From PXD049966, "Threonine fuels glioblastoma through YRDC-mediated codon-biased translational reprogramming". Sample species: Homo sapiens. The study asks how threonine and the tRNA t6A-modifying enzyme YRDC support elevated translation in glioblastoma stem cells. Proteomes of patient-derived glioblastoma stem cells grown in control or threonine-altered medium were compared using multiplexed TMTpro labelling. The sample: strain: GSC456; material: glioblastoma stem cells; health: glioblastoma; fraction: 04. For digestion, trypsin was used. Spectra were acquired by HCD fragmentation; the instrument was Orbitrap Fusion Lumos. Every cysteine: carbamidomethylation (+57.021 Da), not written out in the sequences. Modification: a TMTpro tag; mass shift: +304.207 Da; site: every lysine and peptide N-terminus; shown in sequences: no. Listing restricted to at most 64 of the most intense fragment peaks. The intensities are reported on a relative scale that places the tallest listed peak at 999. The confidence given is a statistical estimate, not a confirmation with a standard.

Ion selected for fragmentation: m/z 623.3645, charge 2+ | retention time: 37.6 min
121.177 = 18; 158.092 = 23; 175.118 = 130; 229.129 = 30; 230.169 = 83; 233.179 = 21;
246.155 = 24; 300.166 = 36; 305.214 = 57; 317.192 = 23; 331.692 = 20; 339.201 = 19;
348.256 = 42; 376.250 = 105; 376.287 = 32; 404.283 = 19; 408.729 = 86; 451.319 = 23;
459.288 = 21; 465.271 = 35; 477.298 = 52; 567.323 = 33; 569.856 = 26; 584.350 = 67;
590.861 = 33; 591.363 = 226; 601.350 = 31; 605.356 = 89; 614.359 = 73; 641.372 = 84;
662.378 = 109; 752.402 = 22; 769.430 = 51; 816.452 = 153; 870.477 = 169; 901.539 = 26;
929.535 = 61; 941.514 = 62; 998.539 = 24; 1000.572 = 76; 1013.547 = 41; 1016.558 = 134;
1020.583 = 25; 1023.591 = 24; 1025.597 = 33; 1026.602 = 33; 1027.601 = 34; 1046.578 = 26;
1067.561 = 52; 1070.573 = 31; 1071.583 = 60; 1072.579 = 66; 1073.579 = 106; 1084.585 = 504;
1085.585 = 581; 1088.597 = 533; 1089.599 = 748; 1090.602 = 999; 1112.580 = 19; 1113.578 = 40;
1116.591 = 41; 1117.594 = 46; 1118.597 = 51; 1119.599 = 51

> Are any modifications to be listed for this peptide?
No modifications to list.

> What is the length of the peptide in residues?
Its length is 10 residues.

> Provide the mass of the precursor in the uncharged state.
That works out to 1244.714 Da: (m/z − 1.00728) × 2.

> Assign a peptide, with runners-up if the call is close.
- ATQGPGLAAR, 99%

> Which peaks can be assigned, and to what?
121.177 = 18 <unassigned>; 158.092 = 23 <y1-NH3>; 175.118 = 130 <y1>; 229.129 = 30 <y2-NH3>; 230.169 = 83 <unassigned>; 233.179 = 21 <unassigned>;
246.155 = 24 <y2>; 300.166 = 36 <y3-NH3>; 305.214 = 57 <cleaved tag>; 317.192 = 23 <y3>; 331.692 = 20 <unassigned>; 339.201 = 19 <PGLA internal>;
348.256 = 42 <a1>; 376.250 = 105 <b1>; 376.287 = 32 <unassigned>; 404.283 = 19 <unassigned>; 408.729 = 86 <unassigned>; 451.319 = 23 <unassigned>;
459.288 = 21 <b2-H2O>; 465.271 = 35 <unassigned>; 477.298 = 52 <b2>; 567.323 = 33 <y6-NH3>; 569.856 = 26 <unassigned>; 584.350 = 67 <y6>;
590.861 = 33 <unassigned>; 591.363 = 226 <unassigned>; 601.350 = 31 <unassigned>; 605.356 = 89 <b3>; 614.359 = 73 <precursor-H2O++>; 641.372 = 84 <y7>;
662.378 = 109 <b4>; 752.402 = 22 <y8-NH3>; 769.430 = 51 <y8>; 816.452 = 153 <b6>; 870.477 = 169 <y9>; 901.539 = 26 <a7>;
929.535 = 61 <b7>; 941.514 = 62 <unassigned>; 998.539 = 24 <unassigned>; 1000.572 = 76 <b8>; 1013.547 = 41 <unassigned>; 1016.558 = 134 <unassigned>;
1020.583 = 25 <unassigned>; 1023.591 = 24 <unassigned>; 1025.597 = 33 <unassigned>; 1026.602 = 33 <unassigned>; 1027.601 = 34 <unassigned>; 1046.578 = 26 <unassigned>;
1067.561 = 52 <unassigned>; 1070.573 = 31 <unassigned>; 1071.583 = 60 <unassigned>; 1072.579 = 66 <unassigned>; 1073.579 = 106 <unassigned>; 1084.585 = 504 <unassigned>;
1085.585 = 581 <unassigned>; 1088.597 = 533 <unassigned>; 1089.599 = 748 <unassigned>; 1090.602 = 999 <unassigned>; 1112.580 = 19 <unassigned>; 1113.578 = 40 <unassigned>;
1116.591 = 41 <unassigned>; 1117.594 = 46 <unassigned>; 1118.597 = 51 <unassigned>; 1119.599 = 51 <unassigned>

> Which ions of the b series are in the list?
b1, b2, b3, b4, b6, b7 and b8.

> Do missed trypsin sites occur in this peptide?
There are none.

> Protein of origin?
LEM domain-containing protein 2 (LEMD2, Q8NC56), residues 151 to 160.